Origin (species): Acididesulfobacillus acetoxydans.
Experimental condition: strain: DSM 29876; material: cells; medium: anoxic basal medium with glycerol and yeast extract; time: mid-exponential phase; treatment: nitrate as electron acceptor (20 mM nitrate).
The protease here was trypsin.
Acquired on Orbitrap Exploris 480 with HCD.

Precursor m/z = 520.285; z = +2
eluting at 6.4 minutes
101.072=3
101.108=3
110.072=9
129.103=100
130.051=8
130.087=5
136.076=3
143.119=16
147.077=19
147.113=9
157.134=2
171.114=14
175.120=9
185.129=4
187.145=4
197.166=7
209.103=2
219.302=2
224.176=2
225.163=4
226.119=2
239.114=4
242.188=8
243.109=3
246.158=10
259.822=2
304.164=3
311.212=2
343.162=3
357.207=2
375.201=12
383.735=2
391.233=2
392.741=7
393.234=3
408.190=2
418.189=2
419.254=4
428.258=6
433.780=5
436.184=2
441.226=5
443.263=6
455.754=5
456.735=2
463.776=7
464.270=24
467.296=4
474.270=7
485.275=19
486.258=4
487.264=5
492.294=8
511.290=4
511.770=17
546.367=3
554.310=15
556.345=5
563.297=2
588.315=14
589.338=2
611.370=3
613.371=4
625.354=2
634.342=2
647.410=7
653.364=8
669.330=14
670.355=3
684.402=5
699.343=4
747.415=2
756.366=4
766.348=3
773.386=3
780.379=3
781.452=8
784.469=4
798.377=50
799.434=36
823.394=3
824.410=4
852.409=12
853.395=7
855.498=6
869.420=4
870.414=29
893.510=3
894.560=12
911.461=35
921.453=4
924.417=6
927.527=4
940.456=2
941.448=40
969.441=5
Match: KLEDLHER
Reliability: 99%
Modifications: none; Chemical formula: C44H74N14O15; Bonds covered: 7 of 7; Protein match: Type II secretion system protein (DEACI_1533, A0A8S0X5F3); Protein's organism: Acididesulfobacillus acetoxydans; Neutral mass: 1038.555 Da
Peak annotations: 175.12 is y1 | 304.16 is y2 | 441.23 is y3 | 554.31 is y4 | 669.33 is y5 | 798.38 is y6 | 911.46 is y7 | 242.19 is b2 | 486.26 is b4 | 224.18 is b2-H2O | 225.16 is b2-NH3 | 101.11 is a1 | 511.77 is prec-NH3++ | 110.07 is immonium H
Probably mixed in: LKDAKPAGIQ (2+), giving 147.08 is y1 | 485.28 is y5 | 556.35 is b5 | 613.37 is y6 | 684.40 is y7 | 799.43 is y8 | 927.53 is y9